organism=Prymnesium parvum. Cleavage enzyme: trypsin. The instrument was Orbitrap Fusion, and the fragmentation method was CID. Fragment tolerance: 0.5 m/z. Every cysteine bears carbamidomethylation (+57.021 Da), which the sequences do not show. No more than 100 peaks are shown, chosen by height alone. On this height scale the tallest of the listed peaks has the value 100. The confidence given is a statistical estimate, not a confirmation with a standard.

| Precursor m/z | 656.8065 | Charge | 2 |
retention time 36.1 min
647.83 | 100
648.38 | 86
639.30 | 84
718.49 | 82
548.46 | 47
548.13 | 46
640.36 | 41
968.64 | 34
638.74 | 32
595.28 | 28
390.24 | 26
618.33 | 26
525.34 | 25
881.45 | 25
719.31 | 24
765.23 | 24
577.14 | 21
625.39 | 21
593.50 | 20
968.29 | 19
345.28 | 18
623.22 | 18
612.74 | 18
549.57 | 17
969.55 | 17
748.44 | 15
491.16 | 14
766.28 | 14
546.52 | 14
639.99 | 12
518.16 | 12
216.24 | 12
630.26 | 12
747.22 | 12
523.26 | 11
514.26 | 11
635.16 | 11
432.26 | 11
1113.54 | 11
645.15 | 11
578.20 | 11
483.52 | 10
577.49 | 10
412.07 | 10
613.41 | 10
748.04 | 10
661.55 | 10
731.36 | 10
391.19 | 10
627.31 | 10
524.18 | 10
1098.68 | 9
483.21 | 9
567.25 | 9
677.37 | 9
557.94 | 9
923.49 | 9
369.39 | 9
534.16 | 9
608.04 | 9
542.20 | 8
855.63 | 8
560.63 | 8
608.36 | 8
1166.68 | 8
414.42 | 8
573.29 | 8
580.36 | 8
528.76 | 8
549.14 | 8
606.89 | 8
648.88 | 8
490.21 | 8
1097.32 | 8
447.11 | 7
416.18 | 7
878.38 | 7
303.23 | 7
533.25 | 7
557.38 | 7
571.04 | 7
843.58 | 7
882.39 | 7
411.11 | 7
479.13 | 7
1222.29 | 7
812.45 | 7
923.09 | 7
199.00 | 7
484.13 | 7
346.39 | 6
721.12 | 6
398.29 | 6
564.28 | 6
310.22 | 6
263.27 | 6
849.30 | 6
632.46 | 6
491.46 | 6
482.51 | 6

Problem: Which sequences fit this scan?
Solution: TNESYGLGTSQR, 0.99

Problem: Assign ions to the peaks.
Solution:
y2 +QR	303.23
y3 +S	390.24
y4 +T	491.16
y5 +G	548.46
y6 +L	661.55
y7 +G	718.49
y8 +Y	881.45
y9 +S	968.64
b2 +TN	216.24
b3 +E	345.28
b4 +S	432.26
b5 +Y	595.28
b7 +GL	765.23
b9 +GT	923.49
b2-NH3	199.00
b5-H2O	577.14
b7-NH3	748.44
a5	567.25
p-H2O++	647.83
y3 iso1	391.19
y7 iso1	719.31
b7 iso1	766.28
y8 iso1	882.39
y9 iso1	969.55

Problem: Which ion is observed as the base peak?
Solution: The identity of the m/z 647.83 peak is p-H2O++: the whole peptide after loss of water.

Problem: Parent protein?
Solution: Uncharacterized protein (AB1Y20_000095, A0AB34K8Z5), residues 224 to 235.

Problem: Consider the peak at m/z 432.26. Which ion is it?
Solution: m/z 432.26, ion b4, the first 4 residues (TNES), charge 1+.